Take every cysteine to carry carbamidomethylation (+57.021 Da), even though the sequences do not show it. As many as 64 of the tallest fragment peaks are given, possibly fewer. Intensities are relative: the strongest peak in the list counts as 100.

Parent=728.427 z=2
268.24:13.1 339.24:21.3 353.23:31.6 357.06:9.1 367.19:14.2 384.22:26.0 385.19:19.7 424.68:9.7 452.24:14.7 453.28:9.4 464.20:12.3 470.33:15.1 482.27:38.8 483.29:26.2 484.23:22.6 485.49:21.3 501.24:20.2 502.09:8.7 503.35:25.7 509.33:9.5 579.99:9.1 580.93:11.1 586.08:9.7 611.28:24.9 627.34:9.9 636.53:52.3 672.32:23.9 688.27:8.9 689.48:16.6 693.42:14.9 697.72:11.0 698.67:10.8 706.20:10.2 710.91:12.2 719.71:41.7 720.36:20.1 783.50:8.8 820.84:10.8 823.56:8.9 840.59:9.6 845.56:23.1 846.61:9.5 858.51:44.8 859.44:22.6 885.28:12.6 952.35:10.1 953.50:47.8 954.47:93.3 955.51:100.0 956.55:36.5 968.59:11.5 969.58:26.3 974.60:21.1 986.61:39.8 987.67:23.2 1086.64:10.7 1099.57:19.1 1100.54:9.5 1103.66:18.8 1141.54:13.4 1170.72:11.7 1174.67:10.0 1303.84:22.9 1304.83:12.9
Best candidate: LATALQK(+6)LEEAEK(+6)
Confidence: very high, 99%
Calculated monoisotopic mass: 1454.8383 Da | Order taken from the database: L1-A2, K7-L8
Peak labels:
b3-H2O 268.24
b4-H2O 339.24
y3 353.23
b5-H2O 452.24
b5 470.33
y4 482.27
y10²⁺ 586.08
y5 611.28
y11²⁺ 636.53
p-H2O²⁺ 719.71
b8 845.56
b8 M+1 846.61
y7 858.51
y7 M+1 859.44
y8-H2O 968.59
y8-NH3 969.58
b9 974.60
y8 986.61
y8 M+1 987.67
b10-NH3 1086.64
y9 1099.57
y9 M+1 1100.54
b10 1103.66
y10 1170.72
b11 1174.67
b12 1303.84
b12 M+1 1304.83

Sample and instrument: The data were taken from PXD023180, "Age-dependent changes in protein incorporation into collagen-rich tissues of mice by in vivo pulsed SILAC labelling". The analysed material came from Mus musculus. Recorded for this sample: treatment: pulsed SILAC heavy lysine diet. Digestion protease: trypsin. Note that fragmentation was by CID. MS2 resolution: low (0.5 m/z tolerance).